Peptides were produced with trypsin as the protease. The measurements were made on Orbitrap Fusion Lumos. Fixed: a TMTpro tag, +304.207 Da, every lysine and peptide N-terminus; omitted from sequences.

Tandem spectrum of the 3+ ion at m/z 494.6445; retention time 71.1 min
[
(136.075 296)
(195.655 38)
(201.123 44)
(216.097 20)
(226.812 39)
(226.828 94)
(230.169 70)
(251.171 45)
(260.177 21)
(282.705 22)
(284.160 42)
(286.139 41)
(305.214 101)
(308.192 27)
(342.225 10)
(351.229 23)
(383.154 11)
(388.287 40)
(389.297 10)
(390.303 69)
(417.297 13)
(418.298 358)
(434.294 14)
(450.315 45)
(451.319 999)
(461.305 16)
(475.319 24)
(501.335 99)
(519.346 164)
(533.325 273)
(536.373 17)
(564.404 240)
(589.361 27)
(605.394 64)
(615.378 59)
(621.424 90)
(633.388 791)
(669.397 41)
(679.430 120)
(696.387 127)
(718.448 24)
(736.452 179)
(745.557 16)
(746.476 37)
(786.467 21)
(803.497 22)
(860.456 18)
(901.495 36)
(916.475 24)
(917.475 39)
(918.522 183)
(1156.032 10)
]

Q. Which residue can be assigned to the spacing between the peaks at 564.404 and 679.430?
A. With a residue mass of 115.027, aspartate (D) matches the gap of 115.026.

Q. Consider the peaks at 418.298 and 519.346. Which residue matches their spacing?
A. It works out to 101.048, which fits threonine (T) (residue mass 101.048).

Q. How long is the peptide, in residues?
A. The peptide has 8 residues.

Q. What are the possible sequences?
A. ITNLGDLK (confidence 99%)

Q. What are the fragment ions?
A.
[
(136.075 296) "?"
(195.655 38) "?"
(201.123 44) "?"
(216.097 20) "internal-TN"
(226.812 39) "?"
(226.828 94) "?"
(230.169 70) "?"
(251.171 45) "?"
(260.177 21) "?"
(282.705 22) "y2^2+"
(284.160 42) "?"
(286.139 41) "internal-LGD"
(305.214 101) "cleaved tag"
(308.192 27) "?"
(342.225 10) "?"
(351.229 23) "?"
(383.154 11) "?"
(388.287 40) "?"
(389.297 10) "?"
(390.303 69) "a1"
(417.297 13) "?"
(418.298 358) "b1"
(434.294 14) "y1-NH3"
(450.315 45) "?"
(451.319 999) "y1"
(461.305 16) "?"
(475.319 24) "?"
(501.335 99) "b2-H2O"
(519.346 164) "b2"
(533.325 273) "?"
(536.373 17) "?"
(564.404 240) "y2"
(589.361 27) "?"
(605.394 64) "a3"
(615.378 59) "b3-H2O"
(621.424 90) "?"
(633.388 791) "b3"
(669.397 41) "?"
(679.430 120) "y3"
(696.387 127) "?"
(718.448 24) "y4-H2O"
(736.452 179) "y4"
(745.557 16) "?"
(746.476 37) "b4"
(786.467 21) "b5-NH3"
(803.497 22) "b5"
(860.456 18) "?"
(901.495 36) "b6-NH3"
(916.475 24) "?"
(917.475 39) "?"
(918.522 183) "b6"
(1156.032 10) "?"
]

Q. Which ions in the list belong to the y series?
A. y1, y2, y3 and y4.